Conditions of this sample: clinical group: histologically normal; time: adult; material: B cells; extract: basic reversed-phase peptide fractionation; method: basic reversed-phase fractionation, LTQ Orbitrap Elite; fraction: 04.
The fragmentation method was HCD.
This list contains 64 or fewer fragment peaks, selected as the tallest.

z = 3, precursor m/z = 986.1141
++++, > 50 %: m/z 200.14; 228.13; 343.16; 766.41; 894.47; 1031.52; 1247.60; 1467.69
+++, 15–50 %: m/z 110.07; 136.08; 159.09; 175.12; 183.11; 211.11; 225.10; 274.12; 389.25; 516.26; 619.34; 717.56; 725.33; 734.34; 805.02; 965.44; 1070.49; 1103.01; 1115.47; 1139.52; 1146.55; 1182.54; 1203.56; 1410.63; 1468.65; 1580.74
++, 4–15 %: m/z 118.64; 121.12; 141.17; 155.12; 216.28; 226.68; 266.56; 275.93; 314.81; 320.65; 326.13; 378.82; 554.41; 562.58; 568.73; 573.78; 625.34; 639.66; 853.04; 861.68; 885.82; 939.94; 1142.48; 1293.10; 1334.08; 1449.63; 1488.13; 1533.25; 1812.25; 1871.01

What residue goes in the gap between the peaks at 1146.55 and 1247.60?
A gap of 101.05 fits threonine (T), residue mass 101.05.

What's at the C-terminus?
R, that is, arginine.

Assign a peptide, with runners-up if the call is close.
NLDWSHNFTNM[Oxidation]LGYTDHQFTELTR (prob. 99%)

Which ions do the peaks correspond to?
228.13 b2 | 766.41 y6 | 1031.52 y8 | 200.14 a2 | 894.47 y7 | 1467.69 y12 | 343.16 b3 | 1247.60 y10 | 389.25 y3 | 1146.55 y9 | 175.12 y1 | 110.07 H immonium | 516.26 y8 2+ | 619.34 y5 | 225.10 SH internal | 211.11 b2-NH3 | 159.09 W immonium | 136.08 Y immonium | 725.33 y12-H2O 2+ | 274.12 WS internal | 734.34 y12 2+ | 1115.47 b9 | 326.13 b3-NH3 | 573.78 y9 2+

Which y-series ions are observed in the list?
y1, y3, y5, y6, y7, y8, y9, y10 and y12.